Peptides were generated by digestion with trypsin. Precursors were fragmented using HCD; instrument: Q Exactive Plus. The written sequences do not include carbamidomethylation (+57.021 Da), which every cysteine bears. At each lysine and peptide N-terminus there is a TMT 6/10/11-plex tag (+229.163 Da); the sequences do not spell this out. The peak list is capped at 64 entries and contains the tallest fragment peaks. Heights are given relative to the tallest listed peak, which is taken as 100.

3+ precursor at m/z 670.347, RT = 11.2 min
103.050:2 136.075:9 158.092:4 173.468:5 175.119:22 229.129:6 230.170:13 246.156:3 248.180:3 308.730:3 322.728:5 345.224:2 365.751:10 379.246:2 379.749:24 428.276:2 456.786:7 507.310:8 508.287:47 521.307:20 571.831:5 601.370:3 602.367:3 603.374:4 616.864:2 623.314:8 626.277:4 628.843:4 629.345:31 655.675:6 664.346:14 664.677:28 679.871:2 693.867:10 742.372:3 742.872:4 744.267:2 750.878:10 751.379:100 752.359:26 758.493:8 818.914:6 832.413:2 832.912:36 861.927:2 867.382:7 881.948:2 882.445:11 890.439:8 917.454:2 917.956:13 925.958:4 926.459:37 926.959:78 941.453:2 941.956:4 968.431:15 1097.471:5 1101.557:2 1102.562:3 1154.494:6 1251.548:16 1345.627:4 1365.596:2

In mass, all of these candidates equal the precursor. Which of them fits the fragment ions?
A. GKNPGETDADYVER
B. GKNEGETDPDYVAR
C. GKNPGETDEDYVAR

Option C, GKNPGETDEDYVAR.

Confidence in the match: almost certain, 99%
What each peak is:
- y1, 175.119
- y2, 246.156
- y3, 345.224
- y4, 508.287
- y5, 623.314
- y6, 752.359
- y7, 867.382
- y8, 968.431
- y9, 1097.471
- y10, 1154.494
- y11, 1251.548
- y11²⁺, 626.277
- y12, 1365.596
- y13²⁺, 861.927
- b2²⁺, 322.728
- b3, 758.493
- b3²⁺, 379.749
- b4²⁺, 428.276
- b5²⁺, 456.786
- b6²⁺, 521.307
- b7²⁺, 571.831
- b8²⁺, 629.345
- b9²⁺, 693.867
- b10²⁺, 751.379
- b11²⁺, 832.912
- b12²⁺, 882.445
- b13²⁺, 917.956
- y1-NH3, 158.092
- y2-NH3, 229.129
- b10-H2O²⁺, 742.372
- b10-NH3²⁺, 742.872
- prec-H2O³⁺, 664.346
- prec-NH3³⁺, 664.677
- imm(Y), 136.075
- intact tag, 230.170